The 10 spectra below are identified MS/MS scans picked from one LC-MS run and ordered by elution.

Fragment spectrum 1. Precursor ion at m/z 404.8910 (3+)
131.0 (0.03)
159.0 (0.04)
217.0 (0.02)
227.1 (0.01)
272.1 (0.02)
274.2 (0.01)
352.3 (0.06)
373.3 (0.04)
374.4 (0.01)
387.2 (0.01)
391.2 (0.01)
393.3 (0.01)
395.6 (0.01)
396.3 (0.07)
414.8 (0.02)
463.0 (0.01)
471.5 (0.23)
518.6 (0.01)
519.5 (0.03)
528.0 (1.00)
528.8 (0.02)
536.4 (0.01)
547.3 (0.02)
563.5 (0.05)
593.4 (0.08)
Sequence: SAILNHETTVK (90%)
Monoisotopic mass: 1211.6510 Da
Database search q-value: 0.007
Order taken from the database: N5-K11
Annotated peaks:
131.0 (0.03) <a2>
159.0 (0.04) <b2>
217.0 (0.02) <?>
227.1 (0.01) <?>
272.1 (0.02) <?>
274.2 (0.01) <?>
352.3 (0.06) <y9³⁺>
373.3 (0.04) <?>
374.4 (0.01) <?>
387.2 (0.01) <?>
391.2 (0.01) <?>
393.3 (0.01) <?>
395.6 (0.01) <?>
396.3 (0.07) <?>
414.8 (0.02) <y7²⁺>
463.0 (0.01) <?>
471.5 (0.23) <y8²⁺>
518.6 (0.01) <?>
519.5 (0.03) <?>
528.0 (1.00) <y9²⁺>
528.8 (0.02) <?>
536.4 (0.01) <?>
547.3 (0.02) <?>
563.5 (0.05) <y10²⁺>
593.4 (0.08) <?>

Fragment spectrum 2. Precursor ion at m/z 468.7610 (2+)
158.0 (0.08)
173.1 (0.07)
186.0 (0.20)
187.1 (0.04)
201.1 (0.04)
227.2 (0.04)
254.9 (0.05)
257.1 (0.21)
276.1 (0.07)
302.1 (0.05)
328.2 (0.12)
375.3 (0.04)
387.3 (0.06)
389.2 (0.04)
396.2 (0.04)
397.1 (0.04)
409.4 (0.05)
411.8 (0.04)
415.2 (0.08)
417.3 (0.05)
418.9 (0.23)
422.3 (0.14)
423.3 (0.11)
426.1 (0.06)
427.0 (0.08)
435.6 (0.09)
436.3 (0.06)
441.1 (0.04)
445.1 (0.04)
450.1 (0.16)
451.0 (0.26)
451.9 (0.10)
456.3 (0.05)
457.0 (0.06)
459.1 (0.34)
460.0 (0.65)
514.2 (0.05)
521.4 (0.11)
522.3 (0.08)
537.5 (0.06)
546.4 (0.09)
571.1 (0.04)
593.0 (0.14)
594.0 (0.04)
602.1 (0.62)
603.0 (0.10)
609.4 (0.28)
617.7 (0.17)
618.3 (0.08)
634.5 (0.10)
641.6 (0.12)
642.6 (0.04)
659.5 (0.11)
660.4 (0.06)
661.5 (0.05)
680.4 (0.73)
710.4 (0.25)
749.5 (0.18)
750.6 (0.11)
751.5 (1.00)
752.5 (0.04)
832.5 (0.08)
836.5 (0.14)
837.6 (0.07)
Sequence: NAAASVYLK (99%)
Monoisotopic mass: 935.5076 Da
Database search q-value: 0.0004
Order taken from the database: Y7-K9
Annotated peaks:
158.0 (0.08) <?>
173.1 (0.07) <?>
186.0 (0.20) <b2>
187.1 (0.04) <?>
201.1 (0.04) <?>
227.2 (0.04) <?>
254.9 (0.05) <?>
257.1 (0.21) <b3>
276.1 (0.07) <?>
302.1 (0.05) <?>
328.2 (0.12) <b4>
375.3 (0.04) <?>
387.3 (0.06) <?>
389.2 (0.04) <?>
396.2 (0.04) <?>
397.1 (0.04) <?>
409.4 (0.05) <?>
411.8 (0.04) <y8²⁺>
415.2 (0.08) <b5>
417.3 (0.05) <?>
418.9 (0.23) <?>
422.3 (0.14) <?>
423.3 (0.11) <y3>
426.1 (0.06) <?>
427.0 (0.08) <?>
435.6 (0.09) <?>
436.3 (0.06) <?>
441.1 (0.04) <?>
445.1 (0.04) <?>
450.1 (0.16) <?>
451.0 (0.26) <?>
451.9 (0.10) <?>
456.3 (0.05) <?>
457.0 (0.06) <?>
459.1 (0.34) <?>
460.0 (0.65) <precursor-H2O²⁺>
514.2 (0.05) <b6>
521.4 (0.11) <?>
522.3 (0.08) <y4>
537.5 (0.06) <?>
546.4 (0.09) <?>
571.1 (0.04) <?>
593.0 (0.14) <?>
594.0 (0.04) <?>
602.1 (0.62) <?>
603.0 (0.10) <?>
609.4 (0.28) <y5>
617.7 (0.17) <?>
618.3 (0.08) <?>
634.5 (0.10) <?>
641.6 (0.12) <?>
642.6 (0.04) <?>
659.5 (0.11) <?>
660.4 (0.06) <?>
661.5 (0.05) <?>
680.4 (0.73) <y6>
710.4 (0.25) <?>
749.5 (0.18) <?>
750.6 (0.11) <?>
751.5 (1.00) <y7>
752.5 (0.04) <y7 M+1>
832.5 (0.08) <?>
836.5 (0.14) <?>
837.6 (0.07) <?>

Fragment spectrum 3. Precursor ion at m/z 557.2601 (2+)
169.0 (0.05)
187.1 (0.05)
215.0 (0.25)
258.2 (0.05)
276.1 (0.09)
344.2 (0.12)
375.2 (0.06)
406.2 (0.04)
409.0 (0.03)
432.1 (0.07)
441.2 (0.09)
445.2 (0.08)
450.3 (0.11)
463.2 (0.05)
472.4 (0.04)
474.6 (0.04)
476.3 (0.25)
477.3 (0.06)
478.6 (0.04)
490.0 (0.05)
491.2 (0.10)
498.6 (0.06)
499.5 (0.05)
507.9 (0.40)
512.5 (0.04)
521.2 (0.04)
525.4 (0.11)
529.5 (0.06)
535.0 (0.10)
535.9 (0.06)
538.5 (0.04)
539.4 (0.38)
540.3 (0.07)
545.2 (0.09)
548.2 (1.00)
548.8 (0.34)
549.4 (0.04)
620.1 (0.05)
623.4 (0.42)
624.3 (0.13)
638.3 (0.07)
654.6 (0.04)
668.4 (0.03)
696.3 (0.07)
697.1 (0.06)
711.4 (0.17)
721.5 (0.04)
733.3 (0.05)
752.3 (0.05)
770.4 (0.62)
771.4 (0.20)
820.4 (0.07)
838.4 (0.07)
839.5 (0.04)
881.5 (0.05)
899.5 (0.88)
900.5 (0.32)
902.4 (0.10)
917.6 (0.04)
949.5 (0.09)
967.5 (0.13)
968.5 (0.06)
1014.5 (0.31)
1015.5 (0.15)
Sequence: VDEFM(ox)TVEK (99%)
Monoisotopic mass: 1112.5060 Da
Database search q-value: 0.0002
Order taken from the database: none
Annotated peaks:
169.0 (0.05) <?>
187.1 (0.05) <a2>
215.0 (0.25) <b2>
258.2 (0.05) <y2-H2O>
276.1 (0.09) <y2>
344.2 (0.12) <b3>
375.2 (0.06) <y3>
406.2 (0.04) <?>
409.0 (0.03) <?>
432.1 (0.07) <?>
441.2 (0.09) <y7-H2O²⁺>
445.2 (0.08) <?>
450.3 (0.11) <y7²⁺>
463.2 (0.05) <?>
472.4 (0.04) <?>
474.6 (0.04) <?>
476.3 (0.25) <y4>
477.3 (0.06) <y4 M+1>
478.6 (0.04) <?>
490.0 (0.05) <?>
491.2 (0.10) <b4>
498.6 (0.06) <?>
499.5 (0.05) <?>
507.9 (0.40) <y8²⁺>
512.5 (0.04) <?>
521.2 (0.04) <?>
525.4 (0.11) <?>
529.5 (0.06) <?>
535.0 (0.10) <?>
535.9 (0.06) <?>
538.5 (0.04) <?>
539.4 (0.38) <?>
540.3 (0.07) <?>
545.2 (0.09) <?>
548.2 (1.00) <precursor-H2O²⁺>
548.8 (0.34) <?>
549.4 (0.04) <?>
620.1 (0.05) <?>
623.4 (0.42) <y5>
624.3 (0.13) <y5 M+1>
638.3 (0.07) <b5>
654.6 (0.04) <?>
668.4 (0.03) <?>
696.3 (0.07) <?>
697.1 (0.06) <?>
711.4 (0.17) <?>
721.5 (0.04) <?>
733.3 (0.05) <?>
752.3 (0.05) <?>
770.4 (0.62) <y6>
771.4 (0.20) <y6 M+1>
820.4 (0.07) <b7-H2O>
838.4 (0.07) <b7>
839.5 (0.04) <b7 M+1>
881.5 (0.05) <y7-H2O>
899.5 (0.88) <y7>
900.5 (0.32) <y7 M+1>
902.4 (0.10) <?>
917.6 (0.04) <?>
949.5 (0.09) <b8-H2O>
967.5 (0.13) <b8>
968.5 (0.06) <b8 M+1>
1014.5 (0.31) <y8>
1015.5 (0.15) <y8 M+1>

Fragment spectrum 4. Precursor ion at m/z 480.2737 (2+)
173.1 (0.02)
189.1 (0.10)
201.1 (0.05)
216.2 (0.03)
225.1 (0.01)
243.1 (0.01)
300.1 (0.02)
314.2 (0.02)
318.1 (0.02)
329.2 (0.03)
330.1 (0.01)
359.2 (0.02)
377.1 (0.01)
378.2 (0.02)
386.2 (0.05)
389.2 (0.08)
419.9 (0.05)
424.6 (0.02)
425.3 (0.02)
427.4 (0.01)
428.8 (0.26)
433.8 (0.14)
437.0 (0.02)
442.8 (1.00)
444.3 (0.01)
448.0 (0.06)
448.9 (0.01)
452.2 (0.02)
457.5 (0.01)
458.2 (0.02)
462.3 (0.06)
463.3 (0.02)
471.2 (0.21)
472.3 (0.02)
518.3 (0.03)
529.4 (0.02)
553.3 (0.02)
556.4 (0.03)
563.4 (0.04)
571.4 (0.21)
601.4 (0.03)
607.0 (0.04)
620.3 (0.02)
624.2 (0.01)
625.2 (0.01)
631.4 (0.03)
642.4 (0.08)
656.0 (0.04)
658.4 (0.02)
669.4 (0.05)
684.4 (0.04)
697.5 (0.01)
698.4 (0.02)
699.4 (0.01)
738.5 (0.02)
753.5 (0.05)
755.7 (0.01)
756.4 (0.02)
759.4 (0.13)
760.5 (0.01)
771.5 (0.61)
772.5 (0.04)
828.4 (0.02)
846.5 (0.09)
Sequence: ISKIEAELG (99%)
Monoisotopic mass: 958.5335 Da
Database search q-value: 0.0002
Order taken from the database: none
Annotated peaks:
173.1 (0.02) <?>
189.1 (0.10) <y2>
201.1 (0.05) <b2>
216.2 (0.03) <?>
225.1 (0.01) <?>
243.1 (0.01) <?>
300.1 (0.02) <y3-H2O>
314.2 (0.02) <?>
318.1 (0.02) <?>
329.2 (0.03) <b3>
330.1 (0.01) <?>
359.2 (0.02) <?>
377.1 (0.01) <?>
378.2 (0.02) <?>
386.2 (0.05) <?>
389.2 (0.08) <y4>
419.9 (0.05) <?>
424.6 (0.02) <?>
425.3 (0.02) <b4-NH3>
427.4 (0.01) <?>
428.8 (0.26) <?>
433.8 (0.14) <b8-H2O²⁺>
437.0 (0.02) <?>
442.8 (1.00) <b8²⁺>
444.3 (0.01) <?>
448.0 (0.06) <?>
448.9 (0.01) <?>
452.2 (0.02) <?>
457.5 (0.01) <?>
458.2 (0.02) <?>
462.3 (0.06) <?>
463.3 (0.02) <?>
471.2 (0.21) <precursor-H2O²⁺>
472.3 (0.02) <?>
518.3 (0.03) <y5>
529.4 (0.02) <?>
553.3 (0.02) <?>
556.4 (0.03) <?>
563.4 (0.04) <?>
571.4 (0.21) <b5>
601.4 (0.03) <?>
607.0 (0.04) <?>
620.3 (0.02) <?>
624.2 (0.01) <?>
625.2 (0.01) <?>
631.4 (0.03) <y6>
642.4 (0.08) <b6>
656.0 (0.04) <?>
658.4 (0.02) <?>
669.4 (0.05) <?>
684.4 (0.04) <?>
697.5 (0.01) <?>
698.4 (0.02) <?>
699.4 (0.01) <?>
738.5 (0.02) <?>
753.5 (0.05) <b7-H2O>
755.7 (0.01) <?>
756.4 (0.02) <?>
759.4 (0.13) <y7>
760.5 (0.01) <y7 M+1>
771.5 (0.61) <b7>
772.5 (0.04) <b7 M+1>
828.4 (0.02) <?>
846.5 (0.09) <y8>

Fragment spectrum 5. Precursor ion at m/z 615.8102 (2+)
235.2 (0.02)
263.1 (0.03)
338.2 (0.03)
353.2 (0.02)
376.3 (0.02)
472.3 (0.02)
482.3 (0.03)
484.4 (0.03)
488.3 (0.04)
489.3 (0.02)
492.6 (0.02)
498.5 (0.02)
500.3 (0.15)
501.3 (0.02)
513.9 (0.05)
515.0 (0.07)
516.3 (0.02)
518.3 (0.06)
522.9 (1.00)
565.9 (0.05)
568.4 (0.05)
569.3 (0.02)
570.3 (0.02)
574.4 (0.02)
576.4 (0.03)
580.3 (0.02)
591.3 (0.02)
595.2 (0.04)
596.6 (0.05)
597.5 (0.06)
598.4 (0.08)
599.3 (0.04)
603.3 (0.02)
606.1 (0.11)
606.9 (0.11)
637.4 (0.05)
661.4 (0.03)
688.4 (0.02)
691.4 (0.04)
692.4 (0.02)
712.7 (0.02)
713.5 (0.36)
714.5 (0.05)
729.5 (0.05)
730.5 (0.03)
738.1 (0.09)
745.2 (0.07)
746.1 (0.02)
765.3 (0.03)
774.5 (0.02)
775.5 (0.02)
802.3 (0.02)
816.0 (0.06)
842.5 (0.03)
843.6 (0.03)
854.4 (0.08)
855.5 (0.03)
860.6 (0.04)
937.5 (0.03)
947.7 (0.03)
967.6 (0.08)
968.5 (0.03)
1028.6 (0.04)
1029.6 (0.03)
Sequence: DAPSFPGQAGGVK (90%)
Monoisotopic mass: 1229.6041 Da
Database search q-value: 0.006
Order taken from the database: D1-A2, P6-K13
Annotated peaks:
235.2 (0.02) <?>
263.1 (0.03) <?>
338.2 (0.03) <?>
353.2 (0.02) <?>
376.3 (0.02) <?>
472.3 (0.02) <?>
482.3 (0.03) <?>
484.4 (0.03) <?>
488.3 (0.04) <?>
489.3 (0.02) <?>
492.6 (0.02) <?>
498.5 (0.02) <?>
500.3 (0.15) <b5-H2O>
501.3 (0.02) <b5-H2O M+1>
513.9 (0.05) <?>
515.0 (0.07) <?>
516.3 (0.02) <?>
518.3 (0.06) <b5>
522.9 (1.00) <y11²⁺>
565.9 (0.05) <?>
568.4 (0.05) <?>
569.3 (0.02) <?>
570.3 (0.02) <?>
574.4 (0.02) <?>
576.4 (0.03) <?>
580.3 (0.02) <?>
591.3 (0.02) <?>
595.2 (0.04) <?>
596.6 (0.05) <?>
597.5 (0.06) <?>
598.4 (0.08) <y7-H2O or b6-NH3>
599.3 (0.04) <?>
603.3 (0.02) <?>
606.1 (0.11) <?>
606.9 (0.11) <?>
637.4 (0.05) <?>
661.4 (0.03) <?>
688.4 (0.02) <?>
691.4 (0.04) <?>
692.4 (0.02) <?>
712.7 (0.02) <?>
713.5 (0.36) <y8>
714.5 (0.05) <y8 M+1>
729.5 (0.05) <?>
730.5 (0.03) <?>
738.1 (0.09) <?>
745.2 (0.07) <?>
746.1 (0.02) <?>
765.3 (0.03) <?>
774.5 (0.02) <?>
775.5 (0.02) <?>
802.3 (0.02) <?>
816.0 (0.06) <?>
842.5 (0.03) <?>
843.6 (0.03) <?>
854.4 (0.08) <b9-NH3>
855.5 (0.03) <b9-NH3 M+1>
860.6 (0.04) <y9>
937.5 (0.03) <?>
947.7 (0.03) <y10>
967.6 (0.08) <b11-H2O>
968.5 (0.03) <?>
1028.6 (0.04) <?>
1029.6 (0.03) <?>

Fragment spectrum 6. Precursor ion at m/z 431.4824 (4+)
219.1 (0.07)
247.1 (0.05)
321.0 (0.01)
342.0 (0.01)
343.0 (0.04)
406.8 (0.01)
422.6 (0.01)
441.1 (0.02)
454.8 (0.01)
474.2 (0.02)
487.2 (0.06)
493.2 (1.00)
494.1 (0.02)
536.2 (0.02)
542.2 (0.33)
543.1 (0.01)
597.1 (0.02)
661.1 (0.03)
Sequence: VFGVQFHPEVVHTAR (99%)
Monoisotopic mass: 1721.9002 Da
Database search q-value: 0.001
Order taken from the database: F6-R15
Annotated peaks:
219.1 (0.07) <a2>
247.1 (0.05) <b2>
321.0 (0.01) <?>
342.0 (0.01) <?>
343.0 (0.04) <?>
406.8 (0.01) <?>
422.6 (0.01) <?>
441.1 (0.02) <?>
454.8 (0.01) <?>
474.2 (0.02) <y12³⁺>
487.2 (0.06) <?>
493.2 (1.00) <y13³⁺>
494.1 (0.02) <?>
536.2 (0.02) <?>
542.2 (0.33) <y14³⁺>
543.1 (0.01) <?>
597.1 (0.02) <y10²⁺>
661.1 (0.03) <y11²⁺>

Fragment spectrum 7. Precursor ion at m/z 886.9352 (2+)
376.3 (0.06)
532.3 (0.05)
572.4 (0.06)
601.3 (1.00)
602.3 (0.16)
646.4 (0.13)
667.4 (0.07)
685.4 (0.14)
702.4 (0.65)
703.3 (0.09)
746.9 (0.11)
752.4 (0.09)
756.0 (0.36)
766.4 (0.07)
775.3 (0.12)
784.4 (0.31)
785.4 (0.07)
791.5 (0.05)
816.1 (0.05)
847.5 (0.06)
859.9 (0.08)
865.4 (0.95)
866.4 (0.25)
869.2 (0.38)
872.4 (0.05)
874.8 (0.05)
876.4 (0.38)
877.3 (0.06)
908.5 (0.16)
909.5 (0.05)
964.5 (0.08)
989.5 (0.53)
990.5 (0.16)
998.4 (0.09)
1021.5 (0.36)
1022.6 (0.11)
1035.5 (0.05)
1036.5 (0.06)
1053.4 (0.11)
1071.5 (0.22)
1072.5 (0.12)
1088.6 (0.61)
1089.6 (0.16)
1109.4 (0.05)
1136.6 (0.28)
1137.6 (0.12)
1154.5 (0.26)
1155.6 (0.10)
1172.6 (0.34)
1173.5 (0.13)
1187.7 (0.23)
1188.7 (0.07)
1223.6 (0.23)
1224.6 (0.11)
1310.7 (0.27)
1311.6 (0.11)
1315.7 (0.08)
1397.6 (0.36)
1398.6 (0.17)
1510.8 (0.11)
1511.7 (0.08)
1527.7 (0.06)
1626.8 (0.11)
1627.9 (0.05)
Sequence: VYLSSSDGVYTPELDK (99%)
Monoisotopic mass: 1771.8516 Da
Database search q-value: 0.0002
Order taken from the database: V1-Y2, P12-L14
Annotated peaks:
376.3 (0.06) <b3>
532.3 (0.05) <b5-H2O>
572.4 (0.06) <?>
601.3 (1.00) <y5>
602.3 (0.16) <y5 M+1>
646.4 (0.13) <?>
667.4 (0.07) <?>
685.4 (0.14) <y6-NH3>
702.4 (0.65) <y6>
703.3 (0.09) <y6 M+1>
746.9 (0.11) <y14-H2O²⁺>
752.4 (0.09) <b7>
756.0 (0.36) <y14²⁺>
766.4 (0.07) <?>
775.3 (0.12) <?>
784.4 (0.31) <?>
785.4 (0.07) <?>
791.5 (0.05) <b8-H2O>
816.1 (0.05) <?>
847.5 (0.06) <y7-H2O>
859.9 (0.08) <?>
865.4 (0.95) <y7>
866.4 (0.25) <y7 M+1>
869.2 (0.38) <?>
872.4 (0.05) <?>
874.8 (0.05) <?>
876.4 (0.38) <?>
877.3 (0.06) <?>
908.5 (0.16) <b9>
909.5 (0.05) <b9 M+1>
964.5 (0.08) <y8>
989.5 (0.53) <?>
990.5 (0.16) <?>
998.4 (0.09) <?>
1021.5 (0.36) <y9>
1022.6 (0.11) <y9 M+1>
1035.5 (0.05) <?>
1036.5 (0.06) <?>
1053.4 (0.11) <b10-H2O>
1071.5 (0.22) <b10>
1072.5 (0.12) <b10 M+1>
1088.6 (0.61) <?>
1089.6 (0.16) <?>
1109.4 (0.05) <?>
1136.6 (0.28) <y10>
1137.6 (0.12) <y10 M+1>
1154.5 (0.26) <b11-H2O>
1155.6 (0.10) <b11-H2O M+1>
1172.6 (0.34) <b11>
1173.5 (0.13) <b11 M+1>
1187.7 (0.23) <?>
1188.7 (0.07) <?>
1223.6 (0.23) <y11>
1224.6 (0.11) <y11 M+1>
1310.7 (0.27) <y12>
1311.6 (0.11) <y12 M+1>
1315.7 (0.08) <?>
1397.6 (0.36) <y13>
1398.6 (0.17) <?>
1510.8 (0.11) <y14>
1511.7 (0.08) <b14>
1527.7 (0.06) <?>
1626.8 (0.11) <b15>
1627.9 (0.05) <b15 M+1>

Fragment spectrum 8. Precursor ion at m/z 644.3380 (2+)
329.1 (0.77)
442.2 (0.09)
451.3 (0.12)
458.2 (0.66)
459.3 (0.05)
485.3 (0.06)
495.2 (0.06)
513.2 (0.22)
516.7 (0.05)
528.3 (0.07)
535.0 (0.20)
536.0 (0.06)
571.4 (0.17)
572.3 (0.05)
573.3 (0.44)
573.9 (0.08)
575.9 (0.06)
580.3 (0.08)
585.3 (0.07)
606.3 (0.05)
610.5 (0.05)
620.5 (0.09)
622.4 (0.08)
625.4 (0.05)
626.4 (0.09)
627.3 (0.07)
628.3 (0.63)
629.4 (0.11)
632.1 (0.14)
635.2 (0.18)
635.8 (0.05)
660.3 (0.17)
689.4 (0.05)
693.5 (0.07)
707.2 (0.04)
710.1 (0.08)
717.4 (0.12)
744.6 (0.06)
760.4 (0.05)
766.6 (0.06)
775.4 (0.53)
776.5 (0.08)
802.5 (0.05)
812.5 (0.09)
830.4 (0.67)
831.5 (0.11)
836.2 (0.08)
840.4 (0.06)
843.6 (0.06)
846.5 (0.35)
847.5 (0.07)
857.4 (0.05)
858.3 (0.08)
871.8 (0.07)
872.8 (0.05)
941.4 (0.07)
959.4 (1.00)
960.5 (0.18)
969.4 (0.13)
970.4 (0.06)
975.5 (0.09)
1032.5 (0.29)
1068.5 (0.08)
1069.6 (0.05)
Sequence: AAIGEAFGLEPGR (99%)
Monoisotopic mass: 1286.6619 Da
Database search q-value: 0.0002
Order taken from the database: P11-R13
Annotated peaks:
329.1 (0.77) <y3>
442.2 (0.09) <b5>
451.3 (0.12) <?>
458.2 (0.66) <y4>
459.3 (0.05) <y4 M+1>
485.3 (0.06) <?>
495.2 (0.06) <b6-H2O>
513.2 (0.22) <b6>
516.7 (0.05) <y10²⁺>
528.3 (0.07) <?>
535.0 (0.20) <?>
536.0 (0.06) <?>
571.4 (0.17) <y5>
572.3 (0.05) <y5 M+1>
573.3 (0.44) <y11²⁺>
573.9 (0.08) <?>
575.9 (0.06) <?>
580.3 (0.08) <?>
585.3 (0.07) <?>
606.3 (0.05) <?>
610.5 (0.05) <?>
620.5 (0.09) <?>
622.4 (0.08) <?>
625.4 (0.05) <?>
626.4 (0.09) <?>
627.3 (0.07) <?>
628.3 (0.63) <y6>
629.4 (0.11) <y6 M+1>
632.1 (0.14) <?>
635.2 (0.18) <precursor-H2O²⁺>
635.8 (0.05) <?>
660.3 (0.17) <b7>
689.4 (0.05) <a8>
693.5 (0.07) <?>
707.2 (0.04) <?>
710.1 (0.08) <?>
717.4 (0.12) <b8>
744.6 (0.06) <?>
760.4 (0.05) <?>
766.6 (0.06) <?>
775.4 (0.53) <y7>
776.5 (0.08) <y7 M+1>
802.5 (0.05) <?>
812.5 (0.09) <?>
830.4 (0.67) <b9>
831.5 (0.11) <b9 M+1>
836.2 (0.08) <?>
840.4 (0.06) <?>
843.6 (0.06) <?>
846.5 (0.35) <y8>
847.5 (0.07) <y8 M+1>
857.4 (0.05) <?>
858.3 (0.08) <?>
871.8 (0.07) <?>
872.8 (0.05) <?>
941.4 (0.07) <b10-H2O>
959.4 (1.00) <b10>
960.5 (0.18) <b10 M+1>
969.4 (0.13) <?>
970.4 (0.06) <?>
975.5 (0.09) <y9>
1032.5 (0.29) <y10>
1068.5 (0.08) <?>
1069.6 (0.05) <?>

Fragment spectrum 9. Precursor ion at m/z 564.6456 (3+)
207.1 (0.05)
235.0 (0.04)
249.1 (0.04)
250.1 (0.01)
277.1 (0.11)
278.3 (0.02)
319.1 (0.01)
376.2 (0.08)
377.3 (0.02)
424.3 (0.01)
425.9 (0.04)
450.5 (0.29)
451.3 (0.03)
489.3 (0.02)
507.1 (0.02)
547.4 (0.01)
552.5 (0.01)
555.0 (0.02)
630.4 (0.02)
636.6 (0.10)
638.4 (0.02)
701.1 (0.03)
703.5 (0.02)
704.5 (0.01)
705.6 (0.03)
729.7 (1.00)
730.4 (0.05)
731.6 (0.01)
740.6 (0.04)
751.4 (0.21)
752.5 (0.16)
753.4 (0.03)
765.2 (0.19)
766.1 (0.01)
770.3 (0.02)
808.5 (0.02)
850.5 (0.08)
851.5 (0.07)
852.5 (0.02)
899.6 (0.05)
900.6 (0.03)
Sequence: YAGEMGLVIKPMAIAK (90%)
Monoisotopic mass: 1690.9150 Da
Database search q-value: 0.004
Order taken from the database: M5-K16
Annotated peaks:
207.1 (0.05) <a2>
235.0 (0.04) <b2>
249.1 (0.04) <?>
250.1 (0.01) <?>
277.1 (0.11) <?>
278.3 (0.02) <?>
319.1 (0.01) <?>
376.2 (0.08) <?>
377.3 (0.02) <?>
424.3 (0.01) <?>
425.9 (0.04) <?>
450.5 (0.29) <?>
451.3 (0.03) <?>
489.3 (0.02) <?>
507.1 (0.02) <?>
547.4 (0.01) <?>
552.5 (0.01) <?>
555.0 (0.02) <?>
630.4 (0.02) <?>
636.6 (0.10) <y12²⁺>
638.4 (0.02) <?>
701.1 (0.03) <y13²⁺>
703.5 (0.02) <?>
704.5 (0.01) <?>
705.6 (0.03) <?>
729.7 (1.00) <y14²⁺>
730.4 (0.05) <?>
731.6 (0.01) <?>
740.6 (0.04) <y7-H2O>
751.4 (0.21) <?>
752.5 (0.16) <?>
753.4 (0.03) <?>
765.2 (0.19) <y15²⁺>
766.1 (0.01) <?>
770.3 (0.02) <?>
808.5 (0.02) <?>
850.5 (0.08) <?>
851.5 (0.07) <?>
852.5 (0.02) <?>
899.6 (0.05) <?>
900.6 (0.03) <?>

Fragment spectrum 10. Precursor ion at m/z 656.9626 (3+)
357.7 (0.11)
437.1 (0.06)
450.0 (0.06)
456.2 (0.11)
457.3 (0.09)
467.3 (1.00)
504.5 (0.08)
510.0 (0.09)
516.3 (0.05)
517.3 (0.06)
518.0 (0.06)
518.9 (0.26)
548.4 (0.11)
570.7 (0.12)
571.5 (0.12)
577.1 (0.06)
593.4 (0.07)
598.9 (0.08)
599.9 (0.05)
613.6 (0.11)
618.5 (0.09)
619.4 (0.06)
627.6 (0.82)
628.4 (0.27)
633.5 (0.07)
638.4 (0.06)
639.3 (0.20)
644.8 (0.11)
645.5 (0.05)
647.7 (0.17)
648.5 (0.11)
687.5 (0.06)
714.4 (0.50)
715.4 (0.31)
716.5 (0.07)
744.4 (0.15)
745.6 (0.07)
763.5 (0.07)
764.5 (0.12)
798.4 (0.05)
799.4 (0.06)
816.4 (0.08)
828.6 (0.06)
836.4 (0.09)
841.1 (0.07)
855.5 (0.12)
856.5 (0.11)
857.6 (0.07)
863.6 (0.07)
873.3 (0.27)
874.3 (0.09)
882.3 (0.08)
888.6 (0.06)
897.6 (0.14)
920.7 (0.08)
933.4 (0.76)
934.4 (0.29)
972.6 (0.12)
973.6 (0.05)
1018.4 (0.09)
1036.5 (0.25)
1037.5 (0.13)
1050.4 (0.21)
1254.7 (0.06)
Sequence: QVWSSVEGYPGDYYYR (90%)
Monoisotopic mass: 1967.8690 Da
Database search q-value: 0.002
Order taken from the database: V2-V6, G11-R16
Annotated peaks:
357.7 (0.11) <?>
437.1 (0.06) <b8²⁺>
450.0 (0.06) <?>
456.2 (0.11) <?>
457.3 (0.09) <?>
467.3 (1.00) <y7²⁺>
504.5 (0.08) <?>
510.0 (0.09) <?>
516.3 (0.05) <?>
517.3 (0.06) <?>
518.0 (0.06) <?>
518.9 (0.26) <b9²⁺>
548.4 (0.11) <?>
570.7 (0.12) <?>
571.5 (0.12) <?>
577.1 (0.06) <y9²⁺>
593.4 (0.07) <?>
598.9 (0.08) <?>
599.9 (0.05) <?>
613.6 (0.11) <?>
618.5 (0.09) <?>
619.4 (0.06) <?>
627.6 (0.82) <?>
628.4 (0.27) <?>
633.5 (0.07) <?>
638.4 (0.06) <?>
639.3 (0.20) <?>
644.8 (0.11) <?>
645.5 (0.05) <?>
647.7 (0.17) <?>
648.5 (0.11) <?>
687.5 (0.06) <b6>
714.4 (0.50) <?>
715.4 (0.31) <?>
716.5 (0.07) <?>
744.4 (0.15) <?>
745.6 (0.07) <?>
763.5 (0.07) <?>
764.5 (0.12) <?>
798.4 (0.05) <b7-H2O>
799.4 (0.06) <b7-NH3>
816.4 (0.08) <b7 or b14²⁺>
828.6 (0.06) <?>
836.4 (0.09) <y6>
841.1 (0.07) <?>
855.5 (0.12) <b8-H2O>
856.5 (0.11) <?>
857.6 (0.07) <?>
863.6 (0.07) <?>
873.3 (0.27) <b8>
874.3 (0.09) <b8 M+1>
882.3 (0.08) <?>
888.6 (0.06) <?>
897.6 (0.14) <?>
920.7 (0.08) <y15²⁺>
933.4 (0.76) <y7>
934.4 (0.29) <y7 M+1>
972.6 (0.12) <?>
973.6 (0.05) <?>
1018.4 (0.09) <b9-H2O>
1036.5 (0.25) <b9>
1037.5 (0.13) <b9 M+1>
1050.4 (0.21) <?>
1254.7 (0.06) <?>

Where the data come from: The sample: run type: fraction series; organism: Methanosaeta and Candidatus Velamenicoccus archaeovorus (enrichment culture); material: cells; medium: methanogenic medium with limonene as carbon source; extract: 10 000 S pellet (10kS cells); fraction: gel slice 01. Enzyme used for proteolysis: trypsin. Instrument and fragmentation method: LTQ Orbitrap Velos, CID. Fragment m/z values are accurate only to about 0.5.